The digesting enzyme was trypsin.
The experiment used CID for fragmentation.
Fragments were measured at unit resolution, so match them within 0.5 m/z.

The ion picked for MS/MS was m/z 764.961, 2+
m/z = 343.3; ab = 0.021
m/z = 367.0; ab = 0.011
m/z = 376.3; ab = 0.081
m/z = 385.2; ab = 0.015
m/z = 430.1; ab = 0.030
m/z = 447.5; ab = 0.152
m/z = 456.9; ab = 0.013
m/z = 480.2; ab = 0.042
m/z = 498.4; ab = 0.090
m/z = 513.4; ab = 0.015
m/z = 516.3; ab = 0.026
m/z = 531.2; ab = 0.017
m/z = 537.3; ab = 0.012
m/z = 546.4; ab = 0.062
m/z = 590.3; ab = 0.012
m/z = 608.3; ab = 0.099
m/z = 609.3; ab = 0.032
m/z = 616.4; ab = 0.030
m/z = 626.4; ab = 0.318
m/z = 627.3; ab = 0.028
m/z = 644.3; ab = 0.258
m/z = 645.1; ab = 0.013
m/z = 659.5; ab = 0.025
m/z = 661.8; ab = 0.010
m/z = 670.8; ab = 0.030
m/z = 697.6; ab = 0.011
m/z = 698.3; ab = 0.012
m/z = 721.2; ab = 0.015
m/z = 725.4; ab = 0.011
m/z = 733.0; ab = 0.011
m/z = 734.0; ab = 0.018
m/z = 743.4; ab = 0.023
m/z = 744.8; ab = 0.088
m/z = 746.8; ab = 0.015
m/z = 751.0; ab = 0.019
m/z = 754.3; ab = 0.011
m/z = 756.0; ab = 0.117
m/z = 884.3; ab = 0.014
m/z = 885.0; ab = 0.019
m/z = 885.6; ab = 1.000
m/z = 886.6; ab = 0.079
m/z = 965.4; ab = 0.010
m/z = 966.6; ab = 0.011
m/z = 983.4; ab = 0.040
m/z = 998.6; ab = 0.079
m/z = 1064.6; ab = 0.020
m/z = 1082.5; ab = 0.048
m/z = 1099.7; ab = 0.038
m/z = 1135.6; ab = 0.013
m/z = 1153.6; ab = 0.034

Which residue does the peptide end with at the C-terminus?
K = lysine.

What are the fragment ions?
m/z 885.6: y(6)
m/z 626.4: b(6)-H2O
m/z 644.3: b(6)
m/z 447.5: y(2)
m/z 756.0: p-H2O++
m/z 376.3: y(1)
m/z 886.6: y(6) M+1
m/z 998.6: y(7)
m/z 546.4: y(3)
m/z 1082.5: b(10)
m/z 983.4: b(9)
m/z 1099.7: y(8)
m/z 1153.6: b(11)
m/z 670.8: y(10)++
m/z 430.1: b(4)
m/z 616.4: a(6)
m/z 659.5: y(4)
m/z 1064.6: b(10)-H2O

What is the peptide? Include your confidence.
STLQTLPEIVAK[TMT6plex]
Match confidence: firm
Runners-up: none

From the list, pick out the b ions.
b4, b6, b9, b10 and b11.